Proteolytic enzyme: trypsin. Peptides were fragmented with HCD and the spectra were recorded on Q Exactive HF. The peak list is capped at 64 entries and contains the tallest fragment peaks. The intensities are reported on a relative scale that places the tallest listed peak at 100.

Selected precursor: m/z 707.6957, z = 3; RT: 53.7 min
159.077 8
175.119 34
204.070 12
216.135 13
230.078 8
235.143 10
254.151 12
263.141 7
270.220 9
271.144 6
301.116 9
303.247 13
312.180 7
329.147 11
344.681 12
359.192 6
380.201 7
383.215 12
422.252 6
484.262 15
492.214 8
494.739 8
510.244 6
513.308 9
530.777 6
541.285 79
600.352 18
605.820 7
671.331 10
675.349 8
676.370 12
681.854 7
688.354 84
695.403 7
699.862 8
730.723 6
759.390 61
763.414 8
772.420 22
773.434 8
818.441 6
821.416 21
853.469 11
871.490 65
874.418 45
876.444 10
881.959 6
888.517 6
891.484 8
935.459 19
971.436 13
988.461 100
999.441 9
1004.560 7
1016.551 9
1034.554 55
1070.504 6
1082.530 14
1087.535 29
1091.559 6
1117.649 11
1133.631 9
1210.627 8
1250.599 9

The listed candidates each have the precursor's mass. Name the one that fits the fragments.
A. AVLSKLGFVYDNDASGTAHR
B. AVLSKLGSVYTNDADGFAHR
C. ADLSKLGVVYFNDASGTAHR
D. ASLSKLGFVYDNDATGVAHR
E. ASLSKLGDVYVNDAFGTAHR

E; ASLSKLGDVYVNDAFGTAHR. Matched b and y ion counts: 6 for A, 3 for B, 6 for C, 6 for D and 23 for E.

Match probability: 0.99
Ions assigned:
- 159.077: b2
- 175.119: y1
- 216.135: int SK
- 230.078: int ND
- 235.143: b5-H2O 2+
- 254.151: b3-H2O
- 263.141: int VY
- 271.144: y5 2+
- 301.116: int NDA
- 312.180: y2
- 329.147: int VND
- 344.681: y6 2+
- 359.192: b4
- 380.201: y7 2+
- 383.215: y3
- 484.262: y4
- 492.214: int YVND
- 494.739: y9 2+
- 541.285: y5
- 671.331: y6-NH3
- 681.854: b13 2+
- 688.354: y6
- 759.390: y7
- 772.420: b8
- 853.469: b9-H2O
- 871.490: b9
- 874.418: y8
- 881.959: y16 2+
- 971.436: y9-NH3
- 988.461: y9
- 1016.551: b10-H2O
- 1034.554: b10
- 1070.504: y10-NH3
- 1087.535: y10
- 1133.631: b11
- 1250.599: y11